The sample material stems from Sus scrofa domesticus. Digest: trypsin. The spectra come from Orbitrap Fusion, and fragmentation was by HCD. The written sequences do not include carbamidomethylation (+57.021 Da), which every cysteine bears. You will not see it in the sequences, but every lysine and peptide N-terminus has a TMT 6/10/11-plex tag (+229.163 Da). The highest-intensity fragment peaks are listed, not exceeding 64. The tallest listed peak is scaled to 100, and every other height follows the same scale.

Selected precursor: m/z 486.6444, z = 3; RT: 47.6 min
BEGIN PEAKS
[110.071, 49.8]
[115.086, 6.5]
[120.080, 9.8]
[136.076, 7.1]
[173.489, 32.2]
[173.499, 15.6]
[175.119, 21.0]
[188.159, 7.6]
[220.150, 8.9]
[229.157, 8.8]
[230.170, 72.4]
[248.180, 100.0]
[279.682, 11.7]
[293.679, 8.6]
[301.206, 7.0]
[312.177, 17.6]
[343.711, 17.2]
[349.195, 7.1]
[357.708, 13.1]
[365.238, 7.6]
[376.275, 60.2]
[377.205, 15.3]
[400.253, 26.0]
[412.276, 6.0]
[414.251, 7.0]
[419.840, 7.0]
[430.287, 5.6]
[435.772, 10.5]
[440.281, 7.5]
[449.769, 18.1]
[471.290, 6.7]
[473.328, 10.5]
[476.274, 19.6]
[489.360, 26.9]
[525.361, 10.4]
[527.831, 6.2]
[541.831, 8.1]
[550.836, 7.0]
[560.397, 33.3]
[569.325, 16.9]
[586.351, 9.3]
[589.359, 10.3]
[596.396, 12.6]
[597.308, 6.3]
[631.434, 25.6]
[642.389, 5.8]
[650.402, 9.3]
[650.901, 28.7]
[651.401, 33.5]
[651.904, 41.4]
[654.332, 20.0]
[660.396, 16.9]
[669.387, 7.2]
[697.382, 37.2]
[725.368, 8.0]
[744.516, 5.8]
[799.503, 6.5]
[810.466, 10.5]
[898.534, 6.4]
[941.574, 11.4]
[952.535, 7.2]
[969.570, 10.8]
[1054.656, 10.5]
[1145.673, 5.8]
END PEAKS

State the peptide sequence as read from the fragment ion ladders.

The precursor at m/z 486.6444 with charge 3+ has a neutral mass of 1456.911 Da.

y series (read from the C-terminus; start 19.018, water plus a proton):
y1 376.275: +357.257 = K(+229.16)
y2 489.360: +113.085 = L/I
y3 560.397: +71.037 = A
y4 631.434: +71.037 = A
y5 744.516: +113.082 = L/I
From the last y ion up to MH+: 713.40 = an unread stretch

The b ions, taken from the N-terminus, build up from a proton (1.007):
b1 301.206: +300.199 = A with the terminal +229.16
b3 586.351: +285.145 = a gap, perhaps E + R, or V + W
b ion 898.534: +312.183 = a gap consistent with R + R
b ion 969.570: +71.036 = A
MH+ - H2O - last b ion: 470.34 = a gap, perhaps K(+229.16) + L/I

Given the precursor mass, the b ion at 586.351 and the y ion at 744.516 break bonds that are 128.06 apart: Q

What the steps support is A[285.145 Da]QLAALK; they leave the rest open. L = Leu or Ile.

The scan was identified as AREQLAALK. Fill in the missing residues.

RE accounts for the 285.145 gap (calc. 285.144).
The whole peptide comes to 1456.913 Da, against 1456.911 measured.

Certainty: almost certain
Fragment assignments: 220.150 = b2-H2O++; 229.157 = b2++; 230.170 = tag ion; 293.679 = b3++; 301.206 = b1+; 349.195 = b4-NH3++; 357.708 = b4++; 376.275 = y1+; 414.251 = b5++; 440.281 = b2-NH3+; 449.769 = b6++; 489.360 = y2+; 541.831 = b8++; 560.397 = y3+; 569.325 = b3-NH3+; 586.351 = b3+; 631.434 = y4+; 697.382 = b4-NH3+; 744.516 = y5+; 810.466 = b5-NH3+; 898.534 = b6+; 941.574 = a7+; 952.535 = b7-NH3+; 969.570 = b7+